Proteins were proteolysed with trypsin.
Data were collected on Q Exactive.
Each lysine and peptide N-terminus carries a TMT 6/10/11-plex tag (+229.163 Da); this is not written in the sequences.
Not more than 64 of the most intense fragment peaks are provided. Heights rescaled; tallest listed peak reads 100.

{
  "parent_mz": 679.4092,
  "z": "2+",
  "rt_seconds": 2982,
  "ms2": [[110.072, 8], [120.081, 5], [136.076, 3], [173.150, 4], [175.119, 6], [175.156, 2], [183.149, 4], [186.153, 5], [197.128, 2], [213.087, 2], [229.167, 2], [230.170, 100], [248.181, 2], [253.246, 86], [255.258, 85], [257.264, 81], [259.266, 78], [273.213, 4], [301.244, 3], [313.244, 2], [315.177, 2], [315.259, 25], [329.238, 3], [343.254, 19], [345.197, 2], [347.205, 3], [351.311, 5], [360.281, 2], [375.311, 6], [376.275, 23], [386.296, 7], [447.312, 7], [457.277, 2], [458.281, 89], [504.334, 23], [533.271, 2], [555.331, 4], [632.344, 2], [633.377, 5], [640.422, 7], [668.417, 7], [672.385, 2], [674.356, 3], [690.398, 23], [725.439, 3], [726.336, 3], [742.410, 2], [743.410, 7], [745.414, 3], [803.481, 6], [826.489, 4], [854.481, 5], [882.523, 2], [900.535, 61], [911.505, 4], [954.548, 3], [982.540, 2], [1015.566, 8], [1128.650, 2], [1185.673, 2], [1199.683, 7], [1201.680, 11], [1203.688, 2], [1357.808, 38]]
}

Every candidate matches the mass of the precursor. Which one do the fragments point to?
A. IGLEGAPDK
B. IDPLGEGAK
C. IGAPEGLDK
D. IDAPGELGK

IDPLGEGAK, choice B. Matched b and y ions: 4 for A, 16 for B, 4 for C and 6 for D.

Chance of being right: 99%
Annotated peaks:
- 230.170: whole tag
- 315.259: a1
- 343.254: b1
- 376.275: y1
- 447.312: y2
- 458.281: b2
- 504.334: y3
- 555.331: b3
- 633.377: y4
- 640.422: a4
- 668.417: b4
- 672.385: y5-H2O
- 690.398: y5
- 725.439: b5
- 803.481: y6
- 826.489: a6
- 854.481: b6
- 882.523: y7-H2O
- 900.535: y7
- 911.505: b7
- 954.548: a8
- 982.540: b8
- 1015.566: y8
- 1357.808: precursor